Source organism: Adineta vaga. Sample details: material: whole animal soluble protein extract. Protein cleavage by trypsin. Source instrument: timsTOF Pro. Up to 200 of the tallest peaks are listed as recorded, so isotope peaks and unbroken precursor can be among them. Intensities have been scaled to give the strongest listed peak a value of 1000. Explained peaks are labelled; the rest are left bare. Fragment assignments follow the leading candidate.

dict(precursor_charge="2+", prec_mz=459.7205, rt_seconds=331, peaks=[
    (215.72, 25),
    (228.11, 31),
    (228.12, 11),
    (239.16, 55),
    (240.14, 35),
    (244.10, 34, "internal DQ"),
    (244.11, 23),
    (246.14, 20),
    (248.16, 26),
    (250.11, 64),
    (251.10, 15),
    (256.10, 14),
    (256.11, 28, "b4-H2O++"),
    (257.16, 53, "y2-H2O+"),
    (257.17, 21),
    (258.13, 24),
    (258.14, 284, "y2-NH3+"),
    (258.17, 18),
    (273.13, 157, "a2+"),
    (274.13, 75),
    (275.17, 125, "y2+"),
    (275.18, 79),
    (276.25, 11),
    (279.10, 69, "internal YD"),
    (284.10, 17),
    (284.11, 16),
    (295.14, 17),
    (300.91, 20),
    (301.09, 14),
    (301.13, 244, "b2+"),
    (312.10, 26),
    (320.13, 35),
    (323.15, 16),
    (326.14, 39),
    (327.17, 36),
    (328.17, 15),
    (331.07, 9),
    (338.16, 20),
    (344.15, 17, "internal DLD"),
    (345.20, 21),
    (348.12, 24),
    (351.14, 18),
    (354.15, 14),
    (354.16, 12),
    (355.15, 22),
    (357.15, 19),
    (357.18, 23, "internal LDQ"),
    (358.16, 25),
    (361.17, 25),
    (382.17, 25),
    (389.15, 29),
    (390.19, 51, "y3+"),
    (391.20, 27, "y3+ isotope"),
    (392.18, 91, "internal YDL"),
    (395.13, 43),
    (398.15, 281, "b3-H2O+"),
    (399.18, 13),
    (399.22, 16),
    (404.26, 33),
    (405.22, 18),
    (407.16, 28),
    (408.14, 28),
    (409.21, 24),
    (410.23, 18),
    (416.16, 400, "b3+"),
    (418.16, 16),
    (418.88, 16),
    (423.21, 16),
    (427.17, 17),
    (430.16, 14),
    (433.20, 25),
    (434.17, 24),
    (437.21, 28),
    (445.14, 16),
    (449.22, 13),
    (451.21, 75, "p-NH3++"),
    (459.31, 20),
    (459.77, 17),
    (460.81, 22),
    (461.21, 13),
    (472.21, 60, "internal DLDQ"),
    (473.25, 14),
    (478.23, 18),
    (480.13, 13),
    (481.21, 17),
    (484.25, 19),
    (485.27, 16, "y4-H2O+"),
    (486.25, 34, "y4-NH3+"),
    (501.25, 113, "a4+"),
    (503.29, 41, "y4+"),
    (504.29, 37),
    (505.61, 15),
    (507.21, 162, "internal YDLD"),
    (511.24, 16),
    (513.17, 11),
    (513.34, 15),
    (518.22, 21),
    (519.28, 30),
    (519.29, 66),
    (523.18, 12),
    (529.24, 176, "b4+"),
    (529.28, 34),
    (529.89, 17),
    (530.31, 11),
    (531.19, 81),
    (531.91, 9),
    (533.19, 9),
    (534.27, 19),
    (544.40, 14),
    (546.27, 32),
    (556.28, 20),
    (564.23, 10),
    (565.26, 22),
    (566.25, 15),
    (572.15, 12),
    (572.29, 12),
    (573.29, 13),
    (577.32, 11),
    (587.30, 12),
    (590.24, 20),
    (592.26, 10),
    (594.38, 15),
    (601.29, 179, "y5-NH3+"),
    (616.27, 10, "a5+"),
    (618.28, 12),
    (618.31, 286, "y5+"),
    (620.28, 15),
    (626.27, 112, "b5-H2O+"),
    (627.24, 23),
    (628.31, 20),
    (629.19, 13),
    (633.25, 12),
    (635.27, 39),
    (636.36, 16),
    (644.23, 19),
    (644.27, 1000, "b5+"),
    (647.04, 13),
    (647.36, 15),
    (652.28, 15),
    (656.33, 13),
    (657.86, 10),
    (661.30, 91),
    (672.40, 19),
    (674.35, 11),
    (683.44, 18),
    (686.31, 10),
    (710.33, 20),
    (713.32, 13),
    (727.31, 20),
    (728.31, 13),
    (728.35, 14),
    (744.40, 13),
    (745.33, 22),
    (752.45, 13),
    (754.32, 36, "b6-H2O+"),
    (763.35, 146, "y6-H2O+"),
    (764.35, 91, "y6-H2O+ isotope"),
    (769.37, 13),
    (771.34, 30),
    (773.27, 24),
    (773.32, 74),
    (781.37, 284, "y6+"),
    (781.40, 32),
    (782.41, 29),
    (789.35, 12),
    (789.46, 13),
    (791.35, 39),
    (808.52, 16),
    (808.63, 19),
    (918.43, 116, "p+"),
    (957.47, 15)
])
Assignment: HYDLDQK
Assignment confidence: very high, 98%
Calculated mass: 917.4243 Da
Mass error: +2.3 ppm
Intensity explained: 61%
Order not shown by the fragments: Q6-K7